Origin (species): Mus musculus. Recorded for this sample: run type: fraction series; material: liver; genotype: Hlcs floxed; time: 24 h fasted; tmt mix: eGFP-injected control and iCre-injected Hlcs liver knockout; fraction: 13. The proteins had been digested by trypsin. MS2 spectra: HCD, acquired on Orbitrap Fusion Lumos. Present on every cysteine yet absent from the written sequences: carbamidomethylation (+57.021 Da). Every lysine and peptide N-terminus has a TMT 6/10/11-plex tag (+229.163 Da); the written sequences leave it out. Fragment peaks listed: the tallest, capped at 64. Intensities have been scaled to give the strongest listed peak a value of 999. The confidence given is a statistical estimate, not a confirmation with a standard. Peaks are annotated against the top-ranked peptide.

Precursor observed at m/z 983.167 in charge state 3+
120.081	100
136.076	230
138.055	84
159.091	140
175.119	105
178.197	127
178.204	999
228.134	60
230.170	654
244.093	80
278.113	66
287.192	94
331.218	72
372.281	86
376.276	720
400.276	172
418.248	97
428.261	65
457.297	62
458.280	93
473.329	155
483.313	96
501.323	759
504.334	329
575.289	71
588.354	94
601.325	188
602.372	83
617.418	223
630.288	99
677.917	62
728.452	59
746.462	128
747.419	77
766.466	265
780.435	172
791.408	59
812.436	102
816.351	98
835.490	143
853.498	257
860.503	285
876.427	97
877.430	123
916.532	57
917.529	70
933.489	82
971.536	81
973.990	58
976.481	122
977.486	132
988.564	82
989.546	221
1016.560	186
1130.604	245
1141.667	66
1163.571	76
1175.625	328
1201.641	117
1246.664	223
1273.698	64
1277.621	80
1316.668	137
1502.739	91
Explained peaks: 376.276 -> y1 | 504.334 -> y2 | 617.418 -> y3 | 746.462 -> y4 | 860.503 -> y5 | 989.546 -> y6 | 1175.625 -> y7 | 1246.664 -> y8 | 287.192 -> b1 | 400.276 -> b2 | 501.323 -> b3 | 766.466 -> b6 | 853.498 -> b7 | 1016.560 -> b8 | 1130.604 -> b9 | 1201.641 -> b10 | 1316.668 -> b11 | 1502.739 -> b13 | 728.452 -> y4-H2O | 971.536 -> y6-H2O | 483.313 -> b3-H2O | 835.490 -> b7-H2O | 372.281 -> a2 | 473.329 -> a3 | 988.564 -> a8 | 977.486 -> precursor-NH3(3+) | 244.093 -> int EN | 278.113 -> int YN | 630.288 -> int PPASYN | 136.076 -> Y immonium | 159.091 -> W immonium | 230.170 -> whole tag
Best candidate: GLTPPASYNADGEQAAWENELQK
Chance of being right: 99%
PTMs: only the fixed ones; Molecular formula: C124[13C]8H201N31[15N]2O43; Explained intensity: 65%; Backbone bonds with an ion: 18 of 22; Protein: ELKS/RAB6-interacting/CAST family member 1 (Erc1, F8VPM7); Protein's organism: Mus musculus